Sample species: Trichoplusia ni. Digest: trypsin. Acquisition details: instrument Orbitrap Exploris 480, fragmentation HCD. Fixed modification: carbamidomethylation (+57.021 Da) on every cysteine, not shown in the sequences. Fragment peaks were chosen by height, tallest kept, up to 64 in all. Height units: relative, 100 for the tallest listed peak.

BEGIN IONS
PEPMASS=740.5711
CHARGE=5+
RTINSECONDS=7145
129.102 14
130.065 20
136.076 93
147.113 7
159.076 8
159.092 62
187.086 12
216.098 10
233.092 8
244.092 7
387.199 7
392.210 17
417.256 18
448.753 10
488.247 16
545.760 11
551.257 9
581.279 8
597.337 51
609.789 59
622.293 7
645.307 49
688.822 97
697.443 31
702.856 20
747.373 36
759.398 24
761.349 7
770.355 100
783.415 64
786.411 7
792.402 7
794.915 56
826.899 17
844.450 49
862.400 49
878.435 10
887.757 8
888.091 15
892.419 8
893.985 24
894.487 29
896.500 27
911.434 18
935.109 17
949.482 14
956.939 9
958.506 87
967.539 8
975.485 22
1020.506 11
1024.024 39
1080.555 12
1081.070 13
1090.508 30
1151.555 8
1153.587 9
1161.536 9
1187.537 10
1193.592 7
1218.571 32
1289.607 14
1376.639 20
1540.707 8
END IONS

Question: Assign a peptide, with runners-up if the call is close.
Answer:
  KGNSPLWLAAN(deam)GGHLAVVEMLYSAGADIDSQDNRK: high

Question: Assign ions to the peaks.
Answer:
y14(2+) 770.355
y13(2+) 688.822
Y immonium 136.076
b19(2+) 958.506
b7 783.415
W immonium 159.092
y11(2+) 609.789
b16(2+) 794.915
b6 597.337
y7 862.400
b17(2+) 844.450
y12(2+) 645.307
b20(2+) 1024.024
y6 747.373
y11 1218.571
y9 1090.508
b18(2+) 13C 894.487
b8 896.500
b15(2+) 759.398
b18(2+) 893.985
y8 975.485
y13 1376.639
b14(2+) 702.856
y3 417.256
y26(3+) 911.434
y15(2+) 826.899
b7(2+) 392.210
y27(3+) 935.109
y8(2+) 488.247
y25(3+) 13C 888.091
y12 1289.607
y1-18 129.102
y9(2+) 545.760
b8(2+) 448.753
internal-SQ 216.098
y17(2+) 956.939
y10(2+) 581.279
y16(2+) 892.419
internal-SA 159.076
b9 967.539
y25(3+) 887.757
b4 387.199
y14-18(2+) 761.349
b12-17 1193.592
y1 147.113
internal-QD 244.092

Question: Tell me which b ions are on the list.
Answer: b4, b6, b7, b8, b9, b14, b15, b16, b17, b18, b19 and b20.

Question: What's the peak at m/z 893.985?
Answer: Peak at m/z 893.985, assigned b18(2+): the first 18 residues (KGNSPLWLAANGGHLAVV), charge 2+.